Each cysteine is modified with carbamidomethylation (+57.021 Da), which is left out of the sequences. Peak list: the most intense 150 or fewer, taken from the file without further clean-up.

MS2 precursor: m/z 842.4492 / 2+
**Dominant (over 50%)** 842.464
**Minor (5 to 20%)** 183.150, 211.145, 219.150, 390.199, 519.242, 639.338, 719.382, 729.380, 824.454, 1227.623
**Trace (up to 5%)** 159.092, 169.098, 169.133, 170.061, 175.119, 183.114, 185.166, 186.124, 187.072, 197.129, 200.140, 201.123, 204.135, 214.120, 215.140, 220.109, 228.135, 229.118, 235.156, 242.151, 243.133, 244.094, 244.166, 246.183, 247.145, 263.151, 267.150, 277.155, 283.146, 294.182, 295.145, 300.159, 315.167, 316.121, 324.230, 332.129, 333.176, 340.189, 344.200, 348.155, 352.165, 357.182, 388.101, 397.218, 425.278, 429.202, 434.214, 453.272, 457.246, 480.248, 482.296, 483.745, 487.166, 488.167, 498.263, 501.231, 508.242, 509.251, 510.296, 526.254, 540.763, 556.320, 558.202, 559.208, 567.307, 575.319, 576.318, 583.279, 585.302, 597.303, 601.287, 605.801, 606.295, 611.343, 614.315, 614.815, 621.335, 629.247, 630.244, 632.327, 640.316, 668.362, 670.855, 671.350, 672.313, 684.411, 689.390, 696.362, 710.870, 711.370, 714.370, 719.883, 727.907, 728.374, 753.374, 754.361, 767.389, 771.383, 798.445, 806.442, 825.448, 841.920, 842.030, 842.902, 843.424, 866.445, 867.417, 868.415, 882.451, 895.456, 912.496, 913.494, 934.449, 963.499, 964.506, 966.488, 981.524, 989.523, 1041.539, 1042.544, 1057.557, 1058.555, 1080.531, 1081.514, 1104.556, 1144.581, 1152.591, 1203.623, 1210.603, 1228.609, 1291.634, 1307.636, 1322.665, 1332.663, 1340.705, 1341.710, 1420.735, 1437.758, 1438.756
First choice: FVPLWENNKVYFK (99%)
Formula: C84H118N18O19; Error: +1.1 ppm; Intensity explained: 16%; Backbone bonds with an ion: 9 of 12; Order taken from the database: F1-V2, F12-K13
Fragment matches: 294.18 is y2 | 457.25 is y3 | 556.32 is y4 | 684.41 is y5 | 912.50 is y7 | 1041.54 is y8 | 1227.62 is y9 | 614.32 is y9^2 | 1340.71 is y10 | 670.86 is y10^2 | 1437.76 is y11 | 719.38 is y11^2 | 247.15 is b2 | 344.20 is b3 | 277.16 is y2-NH3 | 1210.60 is y9-NH3 | 605.80 is y9-NH3^2 | 1420.74 is y11-NH3 | 710.87 is y11-NH3^2 | 219.15 is a2 | 159.09 is imm. W | 614.82 is y9^2 isotope | 671.35 is y10^2 isotope | 719.88 is y11^2 isotope | 913.49 is y7 isotope | 1042.54 is y8 isotope | 1341.71 is y10 isotope | 1438.76 is y11 isotope

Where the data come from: The sample was taken from Bombyx mori. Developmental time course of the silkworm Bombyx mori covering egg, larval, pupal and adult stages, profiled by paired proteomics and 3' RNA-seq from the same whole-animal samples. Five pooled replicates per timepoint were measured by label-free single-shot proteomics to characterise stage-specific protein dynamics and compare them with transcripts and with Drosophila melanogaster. Recorded for this sample: material: whole animal; time: pupa, day 3 post-pupation; stage: pupa. enzyme=trypsin. Precursors were fragmented using HCD; instrument: Orbitrap Exploris 480.